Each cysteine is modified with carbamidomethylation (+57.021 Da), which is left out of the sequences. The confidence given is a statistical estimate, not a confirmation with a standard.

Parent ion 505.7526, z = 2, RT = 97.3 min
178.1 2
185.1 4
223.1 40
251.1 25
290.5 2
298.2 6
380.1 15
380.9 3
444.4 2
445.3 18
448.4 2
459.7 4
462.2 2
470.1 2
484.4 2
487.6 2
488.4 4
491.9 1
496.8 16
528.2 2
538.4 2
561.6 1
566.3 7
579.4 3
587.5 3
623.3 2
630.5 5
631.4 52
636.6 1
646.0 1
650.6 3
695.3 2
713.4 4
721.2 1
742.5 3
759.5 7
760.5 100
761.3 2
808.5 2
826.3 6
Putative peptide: SYEWFLR[+10.0083]
Estimated confidence: confident
Modified residues: a heavy SILAC label on R7; Formula: C43[13C]6H65N7[15N]4O12; Precursor mass error: +1.0 ppm; Observed mass: 1009.491 Da; Order not shown by the fragments: S1-Y2
Fragment matches: {"185.1": "y1+", "223.1": "a2+", "251.1": "b2+", "298.2": "y2+", "380.1": "b3+", "380.9": "y5++", "445.3": "y3+", "496.8": "prec-H2O++", "566.3": "b4+", "631.4": "y4+", "695.3": "b5-H2O+", "713.4": "b5+", "742.5": "y5-H2O+", "760.5": "y5+", "761.3": "y5+ isotope", "826.3": "b6+"}

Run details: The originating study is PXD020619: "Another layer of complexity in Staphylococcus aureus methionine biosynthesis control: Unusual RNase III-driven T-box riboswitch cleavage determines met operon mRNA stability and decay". The specimen is from Staphylococcus aureus subsp. aureus str. Newman. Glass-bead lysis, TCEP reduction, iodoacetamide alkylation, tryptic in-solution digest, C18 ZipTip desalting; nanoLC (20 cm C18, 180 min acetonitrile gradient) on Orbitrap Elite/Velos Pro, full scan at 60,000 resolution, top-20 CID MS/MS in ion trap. Digest: trypsin. Fragmentation was carried out by CID. The fragment scans are low resolution (about ±0.5 m/z).